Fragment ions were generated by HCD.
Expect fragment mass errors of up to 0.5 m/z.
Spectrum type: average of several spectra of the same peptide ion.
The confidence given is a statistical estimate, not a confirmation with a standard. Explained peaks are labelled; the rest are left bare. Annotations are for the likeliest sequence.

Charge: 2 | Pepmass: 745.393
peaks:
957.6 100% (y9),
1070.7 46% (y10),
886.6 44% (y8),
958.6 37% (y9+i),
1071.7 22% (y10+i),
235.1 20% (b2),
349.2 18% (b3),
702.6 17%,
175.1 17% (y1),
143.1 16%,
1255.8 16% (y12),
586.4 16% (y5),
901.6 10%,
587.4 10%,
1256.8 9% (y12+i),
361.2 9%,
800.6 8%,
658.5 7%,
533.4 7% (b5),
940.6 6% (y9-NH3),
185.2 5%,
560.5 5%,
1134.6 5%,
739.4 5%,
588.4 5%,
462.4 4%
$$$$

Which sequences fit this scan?
SM[Oxidation]NAIATAQGIQIR
Chance of being right: 0.99

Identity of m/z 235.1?
Peak m/z 235.1 -> b2: the first 2 residues (SM), charge 1+.

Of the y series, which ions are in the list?
y1, y5, y8, y9, y10 and y12.

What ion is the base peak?
That's y9 at m/z 957.6, in other words the last 9 residues (ATAQGIQIR), charge 1+.